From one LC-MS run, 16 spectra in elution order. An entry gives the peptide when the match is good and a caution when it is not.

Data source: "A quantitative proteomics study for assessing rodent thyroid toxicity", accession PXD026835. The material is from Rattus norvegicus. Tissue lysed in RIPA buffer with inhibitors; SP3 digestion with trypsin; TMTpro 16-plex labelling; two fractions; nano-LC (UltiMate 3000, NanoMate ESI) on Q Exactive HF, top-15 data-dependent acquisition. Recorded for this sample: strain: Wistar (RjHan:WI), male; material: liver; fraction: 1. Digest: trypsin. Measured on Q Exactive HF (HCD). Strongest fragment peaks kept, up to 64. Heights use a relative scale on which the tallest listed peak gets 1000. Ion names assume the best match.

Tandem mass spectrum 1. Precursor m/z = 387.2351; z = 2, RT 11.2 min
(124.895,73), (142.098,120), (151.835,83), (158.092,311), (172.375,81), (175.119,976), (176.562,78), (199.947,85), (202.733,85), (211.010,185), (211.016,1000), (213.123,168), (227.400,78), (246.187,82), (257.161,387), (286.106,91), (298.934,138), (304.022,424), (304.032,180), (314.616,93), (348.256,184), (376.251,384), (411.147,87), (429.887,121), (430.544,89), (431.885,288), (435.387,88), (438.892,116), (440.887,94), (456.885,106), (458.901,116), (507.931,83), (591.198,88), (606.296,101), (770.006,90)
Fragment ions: none
Sequence: not identified

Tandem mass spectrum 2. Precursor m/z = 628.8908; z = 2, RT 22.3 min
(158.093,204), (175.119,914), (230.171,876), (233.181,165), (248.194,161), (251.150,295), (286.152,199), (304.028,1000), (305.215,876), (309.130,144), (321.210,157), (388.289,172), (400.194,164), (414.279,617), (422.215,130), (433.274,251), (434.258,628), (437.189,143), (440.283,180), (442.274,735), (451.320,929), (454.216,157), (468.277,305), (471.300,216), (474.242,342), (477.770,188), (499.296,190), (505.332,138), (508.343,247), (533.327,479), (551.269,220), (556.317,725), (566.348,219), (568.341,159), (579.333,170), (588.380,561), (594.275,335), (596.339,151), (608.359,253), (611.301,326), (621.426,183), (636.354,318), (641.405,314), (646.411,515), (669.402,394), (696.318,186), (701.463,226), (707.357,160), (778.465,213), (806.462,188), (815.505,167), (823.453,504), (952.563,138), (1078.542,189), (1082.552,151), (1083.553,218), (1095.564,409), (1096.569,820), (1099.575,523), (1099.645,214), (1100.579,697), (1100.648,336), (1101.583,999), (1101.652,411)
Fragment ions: none
Sequence: none found

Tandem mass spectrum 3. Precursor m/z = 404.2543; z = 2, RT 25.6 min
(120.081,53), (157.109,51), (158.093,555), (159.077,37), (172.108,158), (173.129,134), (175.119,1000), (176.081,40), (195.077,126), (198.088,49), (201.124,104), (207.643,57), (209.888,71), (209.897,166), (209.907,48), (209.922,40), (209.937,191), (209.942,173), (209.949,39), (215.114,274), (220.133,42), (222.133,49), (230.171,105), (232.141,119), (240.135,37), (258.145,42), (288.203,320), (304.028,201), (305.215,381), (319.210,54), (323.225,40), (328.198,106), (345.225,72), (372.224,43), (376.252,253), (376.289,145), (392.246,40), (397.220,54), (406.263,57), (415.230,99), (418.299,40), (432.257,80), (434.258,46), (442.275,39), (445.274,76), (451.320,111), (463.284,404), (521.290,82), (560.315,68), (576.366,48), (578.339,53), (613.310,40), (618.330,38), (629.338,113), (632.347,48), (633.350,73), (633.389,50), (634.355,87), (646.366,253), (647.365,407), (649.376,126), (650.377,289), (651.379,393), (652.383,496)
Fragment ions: none
Sequence: unidentified

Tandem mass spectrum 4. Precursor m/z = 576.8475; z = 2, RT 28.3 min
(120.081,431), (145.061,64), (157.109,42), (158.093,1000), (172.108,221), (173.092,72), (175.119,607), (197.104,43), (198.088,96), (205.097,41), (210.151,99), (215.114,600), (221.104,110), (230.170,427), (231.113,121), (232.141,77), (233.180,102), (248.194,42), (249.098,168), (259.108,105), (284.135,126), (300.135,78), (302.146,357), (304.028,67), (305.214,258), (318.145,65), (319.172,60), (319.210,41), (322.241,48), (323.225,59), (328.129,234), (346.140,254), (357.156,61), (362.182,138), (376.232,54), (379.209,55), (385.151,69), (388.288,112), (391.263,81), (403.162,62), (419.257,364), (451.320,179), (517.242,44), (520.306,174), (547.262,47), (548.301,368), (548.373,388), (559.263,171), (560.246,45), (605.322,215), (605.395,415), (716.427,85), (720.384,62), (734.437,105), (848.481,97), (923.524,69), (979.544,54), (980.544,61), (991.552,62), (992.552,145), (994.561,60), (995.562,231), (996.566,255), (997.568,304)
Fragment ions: none
Sequence: no reliable match

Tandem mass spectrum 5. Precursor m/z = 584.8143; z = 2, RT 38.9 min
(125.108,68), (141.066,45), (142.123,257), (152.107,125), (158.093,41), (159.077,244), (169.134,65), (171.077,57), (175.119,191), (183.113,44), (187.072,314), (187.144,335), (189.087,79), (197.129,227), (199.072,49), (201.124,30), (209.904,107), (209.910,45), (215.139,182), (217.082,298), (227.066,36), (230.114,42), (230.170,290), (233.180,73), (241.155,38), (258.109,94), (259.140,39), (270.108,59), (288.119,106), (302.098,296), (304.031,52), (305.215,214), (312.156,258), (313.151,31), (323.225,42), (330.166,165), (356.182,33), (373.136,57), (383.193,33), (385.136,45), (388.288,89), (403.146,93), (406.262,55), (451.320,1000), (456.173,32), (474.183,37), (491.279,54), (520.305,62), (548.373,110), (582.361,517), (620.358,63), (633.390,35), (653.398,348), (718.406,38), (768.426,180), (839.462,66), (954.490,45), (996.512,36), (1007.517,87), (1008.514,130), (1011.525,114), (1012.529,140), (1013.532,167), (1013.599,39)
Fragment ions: none
Sequence: no peptide assigned

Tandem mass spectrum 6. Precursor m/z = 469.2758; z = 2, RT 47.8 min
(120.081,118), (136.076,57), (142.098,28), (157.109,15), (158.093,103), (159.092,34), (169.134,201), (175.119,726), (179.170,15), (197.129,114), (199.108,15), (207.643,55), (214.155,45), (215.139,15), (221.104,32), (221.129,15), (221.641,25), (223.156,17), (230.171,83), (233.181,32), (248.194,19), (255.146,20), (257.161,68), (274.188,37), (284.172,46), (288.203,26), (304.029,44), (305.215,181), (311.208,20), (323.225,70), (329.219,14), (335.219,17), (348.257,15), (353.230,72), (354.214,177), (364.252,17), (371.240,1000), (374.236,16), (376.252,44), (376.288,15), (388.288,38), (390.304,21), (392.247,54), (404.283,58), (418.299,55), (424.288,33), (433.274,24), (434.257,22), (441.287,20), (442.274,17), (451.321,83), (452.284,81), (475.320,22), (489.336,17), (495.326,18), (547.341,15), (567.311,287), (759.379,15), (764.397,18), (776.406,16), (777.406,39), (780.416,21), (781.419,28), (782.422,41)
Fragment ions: none
Sequence: no confident match

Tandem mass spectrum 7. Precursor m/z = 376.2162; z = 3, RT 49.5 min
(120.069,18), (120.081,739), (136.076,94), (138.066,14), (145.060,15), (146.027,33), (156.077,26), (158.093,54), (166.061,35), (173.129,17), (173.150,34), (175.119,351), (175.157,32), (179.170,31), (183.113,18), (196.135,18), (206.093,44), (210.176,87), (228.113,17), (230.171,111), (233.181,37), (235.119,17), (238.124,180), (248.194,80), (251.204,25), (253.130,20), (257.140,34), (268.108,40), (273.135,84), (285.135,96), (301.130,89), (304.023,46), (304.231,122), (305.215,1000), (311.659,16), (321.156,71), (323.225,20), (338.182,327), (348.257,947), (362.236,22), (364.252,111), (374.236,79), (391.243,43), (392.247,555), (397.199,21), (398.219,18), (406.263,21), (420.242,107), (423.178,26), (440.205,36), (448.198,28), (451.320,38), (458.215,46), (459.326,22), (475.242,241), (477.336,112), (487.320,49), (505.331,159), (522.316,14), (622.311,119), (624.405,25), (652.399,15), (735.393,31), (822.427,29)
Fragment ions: 305.215 cleaved tag; 392.247 b1; 175.119 y1; 505.331 b2; 622.311 y5; 477.336 a2; 364.252 a1; 158.093 y1-NH3; 487.320 b2-H2O; 735.393 y6; 448.198 y4-H2O; 311.659 y5^2
Sequence: (tmtpro)-SIRGM(ox)SR
Match confidence: 25%
Alternatives: other - 75%

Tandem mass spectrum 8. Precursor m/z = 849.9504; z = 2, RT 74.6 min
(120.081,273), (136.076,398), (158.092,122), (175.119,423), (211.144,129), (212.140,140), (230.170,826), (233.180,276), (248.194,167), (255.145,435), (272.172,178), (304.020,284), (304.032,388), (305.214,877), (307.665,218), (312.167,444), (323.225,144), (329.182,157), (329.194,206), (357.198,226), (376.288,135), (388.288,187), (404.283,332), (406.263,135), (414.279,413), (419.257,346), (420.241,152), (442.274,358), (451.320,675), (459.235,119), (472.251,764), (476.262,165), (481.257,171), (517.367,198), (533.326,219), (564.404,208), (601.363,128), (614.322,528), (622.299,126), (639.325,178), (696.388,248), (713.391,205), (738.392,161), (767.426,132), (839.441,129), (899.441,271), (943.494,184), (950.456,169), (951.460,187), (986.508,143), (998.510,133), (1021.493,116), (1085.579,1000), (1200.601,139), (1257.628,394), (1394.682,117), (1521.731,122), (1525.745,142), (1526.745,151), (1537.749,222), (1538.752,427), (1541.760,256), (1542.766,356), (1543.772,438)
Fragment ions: none
Sequence: unidentified

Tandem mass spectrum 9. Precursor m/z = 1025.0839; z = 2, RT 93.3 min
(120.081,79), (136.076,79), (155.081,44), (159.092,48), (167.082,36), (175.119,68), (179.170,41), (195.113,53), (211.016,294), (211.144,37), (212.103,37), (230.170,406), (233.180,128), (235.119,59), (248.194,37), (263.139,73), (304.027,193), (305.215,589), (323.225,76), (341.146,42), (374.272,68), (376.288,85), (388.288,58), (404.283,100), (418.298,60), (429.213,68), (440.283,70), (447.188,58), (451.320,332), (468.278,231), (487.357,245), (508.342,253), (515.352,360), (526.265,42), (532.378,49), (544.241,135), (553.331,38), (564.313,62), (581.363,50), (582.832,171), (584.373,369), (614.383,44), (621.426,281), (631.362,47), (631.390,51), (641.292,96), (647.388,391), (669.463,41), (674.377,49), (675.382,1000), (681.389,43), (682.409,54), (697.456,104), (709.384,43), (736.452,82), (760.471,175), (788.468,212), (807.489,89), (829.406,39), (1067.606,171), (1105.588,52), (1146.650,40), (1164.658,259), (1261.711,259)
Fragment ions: none
Sequence: none found

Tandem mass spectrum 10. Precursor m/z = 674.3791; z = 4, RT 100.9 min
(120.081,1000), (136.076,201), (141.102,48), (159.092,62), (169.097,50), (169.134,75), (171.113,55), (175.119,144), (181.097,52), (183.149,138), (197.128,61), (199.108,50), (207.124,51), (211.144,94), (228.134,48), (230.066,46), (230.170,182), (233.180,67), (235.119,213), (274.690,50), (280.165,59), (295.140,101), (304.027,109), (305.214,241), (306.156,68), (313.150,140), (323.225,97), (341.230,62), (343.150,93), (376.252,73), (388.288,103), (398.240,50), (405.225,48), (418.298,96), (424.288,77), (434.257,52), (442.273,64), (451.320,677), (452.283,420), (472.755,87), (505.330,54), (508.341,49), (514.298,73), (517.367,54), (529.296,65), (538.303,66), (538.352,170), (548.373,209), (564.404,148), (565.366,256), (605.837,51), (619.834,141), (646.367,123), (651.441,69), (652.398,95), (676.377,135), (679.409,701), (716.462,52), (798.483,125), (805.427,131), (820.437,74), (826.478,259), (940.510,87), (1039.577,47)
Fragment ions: 120.081 F immonium; 679.409 b3; 451.320 y1; 452.283 b1; 826.478 b4; 565.366 b2; 305.214 cleaved tag; 235.119 internal PH; 564.404 y2; 313.150 internal PTN; 183.149 internal LP-CO; 798.483 a4; 295.140 internal PTN-H2O; 211.144 internal LP; 940.510 y5; 424.288 a1; 169.134 internal VP-CO; 306.156 internal PHA; 197.128 internal VP; 171.113 internal AV; 181.097 internal PT-H2O; 207.124 internal PH-CO; 199.108 internal PT; 228.134 internal IN; 405.225 internal PHAV; 1039.577 y6
Sequence: (tmtpro)-FINFVPTNLPHAVTC(cam)DIK(tmtpro)
Match confidence: 90%
Mods: a TMTpro tag on the N-terminus, carbamidomethylation on C15 and a TMTpro tag on K18; Cleavages seen: 8 of 17

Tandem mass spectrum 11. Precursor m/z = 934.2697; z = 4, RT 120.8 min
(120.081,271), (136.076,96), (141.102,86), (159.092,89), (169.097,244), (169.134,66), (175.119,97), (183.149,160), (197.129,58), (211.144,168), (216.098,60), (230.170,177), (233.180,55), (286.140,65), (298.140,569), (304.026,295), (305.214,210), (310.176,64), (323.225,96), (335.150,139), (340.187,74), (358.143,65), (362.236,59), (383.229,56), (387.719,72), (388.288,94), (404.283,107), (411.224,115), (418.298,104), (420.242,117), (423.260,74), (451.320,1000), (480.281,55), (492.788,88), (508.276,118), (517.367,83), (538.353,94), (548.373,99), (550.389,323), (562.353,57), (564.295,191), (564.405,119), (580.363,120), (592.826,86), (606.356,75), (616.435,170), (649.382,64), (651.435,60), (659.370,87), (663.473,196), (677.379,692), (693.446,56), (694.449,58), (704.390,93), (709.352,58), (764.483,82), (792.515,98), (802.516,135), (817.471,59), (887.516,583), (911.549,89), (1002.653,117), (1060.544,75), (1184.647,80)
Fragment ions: none
Sequence: not identified

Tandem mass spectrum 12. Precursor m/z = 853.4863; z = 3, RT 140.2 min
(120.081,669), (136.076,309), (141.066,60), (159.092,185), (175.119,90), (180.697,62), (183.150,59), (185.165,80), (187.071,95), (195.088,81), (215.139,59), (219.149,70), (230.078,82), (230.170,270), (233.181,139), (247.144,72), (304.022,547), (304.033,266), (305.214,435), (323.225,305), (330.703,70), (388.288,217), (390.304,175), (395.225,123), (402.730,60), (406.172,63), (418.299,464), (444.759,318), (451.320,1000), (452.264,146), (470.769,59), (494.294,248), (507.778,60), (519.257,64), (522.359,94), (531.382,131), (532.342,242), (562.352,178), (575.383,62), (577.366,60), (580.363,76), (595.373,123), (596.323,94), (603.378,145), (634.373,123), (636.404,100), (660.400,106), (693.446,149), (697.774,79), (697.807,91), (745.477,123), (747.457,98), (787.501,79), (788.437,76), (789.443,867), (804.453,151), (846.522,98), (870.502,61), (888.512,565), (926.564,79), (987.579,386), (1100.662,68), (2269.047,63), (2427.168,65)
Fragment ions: none
Sequence: unassigned

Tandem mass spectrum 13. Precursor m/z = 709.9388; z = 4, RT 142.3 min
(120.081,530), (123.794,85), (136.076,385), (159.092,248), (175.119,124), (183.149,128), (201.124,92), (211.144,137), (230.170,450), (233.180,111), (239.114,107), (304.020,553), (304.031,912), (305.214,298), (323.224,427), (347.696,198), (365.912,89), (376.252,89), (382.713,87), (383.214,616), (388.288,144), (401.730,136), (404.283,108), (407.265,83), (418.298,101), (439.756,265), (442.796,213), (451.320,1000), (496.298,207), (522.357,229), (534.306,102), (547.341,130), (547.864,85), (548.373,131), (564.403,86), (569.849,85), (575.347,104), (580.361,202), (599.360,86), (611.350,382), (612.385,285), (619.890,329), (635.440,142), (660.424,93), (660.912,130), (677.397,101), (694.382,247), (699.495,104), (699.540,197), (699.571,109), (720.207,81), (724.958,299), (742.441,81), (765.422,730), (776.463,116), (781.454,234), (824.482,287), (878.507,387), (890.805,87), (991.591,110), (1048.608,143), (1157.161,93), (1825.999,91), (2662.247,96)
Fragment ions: 451.320 y1; 305.214 cleaved tag; 580.361 y2; 547.341 b2; 418.298 b1; 599.360 b5^2
Sequence: (tmtpro)-LEAM(ox)K(tmtpro)TLATLK(tmtpro)QEK(tmtpro)
Match confidence: 80%
Alternatives: other - 20%
Likely interfering peptide: (tmtpro)-FGANAILGVSLAVC(cam)K(tmtpro) (3+, m/z 710.09): 611.350 y2; 694.382 b4; 765.422 b5; 781.454 y4; 878.507 b6; 991.591 b7; 1048.608 b8

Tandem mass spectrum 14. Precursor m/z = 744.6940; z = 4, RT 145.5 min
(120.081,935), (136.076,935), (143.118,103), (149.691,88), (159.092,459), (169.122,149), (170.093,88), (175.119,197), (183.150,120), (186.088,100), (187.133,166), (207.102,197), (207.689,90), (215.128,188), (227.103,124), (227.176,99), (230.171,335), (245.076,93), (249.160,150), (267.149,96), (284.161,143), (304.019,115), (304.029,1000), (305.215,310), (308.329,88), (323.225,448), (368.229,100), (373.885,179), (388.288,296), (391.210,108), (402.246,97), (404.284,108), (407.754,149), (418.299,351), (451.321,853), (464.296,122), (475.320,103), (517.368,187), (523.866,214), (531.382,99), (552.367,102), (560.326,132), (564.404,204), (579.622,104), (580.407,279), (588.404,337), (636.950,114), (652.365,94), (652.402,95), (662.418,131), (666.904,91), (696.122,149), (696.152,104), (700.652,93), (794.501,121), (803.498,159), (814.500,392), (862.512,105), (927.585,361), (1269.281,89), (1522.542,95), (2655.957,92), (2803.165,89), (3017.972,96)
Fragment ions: none
Sequence: no confident match

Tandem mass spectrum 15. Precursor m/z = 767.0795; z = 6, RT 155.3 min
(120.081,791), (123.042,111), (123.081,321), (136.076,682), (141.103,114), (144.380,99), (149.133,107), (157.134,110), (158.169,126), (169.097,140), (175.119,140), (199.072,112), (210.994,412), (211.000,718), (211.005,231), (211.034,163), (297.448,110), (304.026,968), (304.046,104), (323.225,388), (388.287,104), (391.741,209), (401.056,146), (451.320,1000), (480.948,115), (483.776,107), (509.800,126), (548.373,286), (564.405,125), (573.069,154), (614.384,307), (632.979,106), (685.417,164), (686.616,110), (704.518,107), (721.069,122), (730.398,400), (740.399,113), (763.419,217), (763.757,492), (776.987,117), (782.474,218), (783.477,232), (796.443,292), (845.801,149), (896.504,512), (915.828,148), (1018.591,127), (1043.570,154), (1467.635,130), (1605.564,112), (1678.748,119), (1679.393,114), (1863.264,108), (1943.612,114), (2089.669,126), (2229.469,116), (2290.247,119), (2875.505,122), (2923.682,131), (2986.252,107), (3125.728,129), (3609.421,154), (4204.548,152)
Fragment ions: none
Sequence: not identified

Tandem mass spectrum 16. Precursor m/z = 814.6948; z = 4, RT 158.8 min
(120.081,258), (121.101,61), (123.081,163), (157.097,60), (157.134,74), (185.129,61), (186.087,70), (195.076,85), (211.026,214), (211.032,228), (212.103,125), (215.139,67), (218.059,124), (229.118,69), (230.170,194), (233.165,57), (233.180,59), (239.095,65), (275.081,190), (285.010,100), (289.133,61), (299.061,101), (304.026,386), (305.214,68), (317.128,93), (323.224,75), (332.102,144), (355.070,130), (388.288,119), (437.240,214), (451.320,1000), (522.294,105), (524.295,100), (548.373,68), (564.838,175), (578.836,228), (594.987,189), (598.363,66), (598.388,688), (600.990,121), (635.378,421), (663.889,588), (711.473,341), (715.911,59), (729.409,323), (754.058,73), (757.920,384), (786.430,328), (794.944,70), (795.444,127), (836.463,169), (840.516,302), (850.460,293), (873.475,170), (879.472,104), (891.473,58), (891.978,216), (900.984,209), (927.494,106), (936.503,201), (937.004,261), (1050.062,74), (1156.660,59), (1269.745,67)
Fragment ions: none
Sequence: no peptide assigned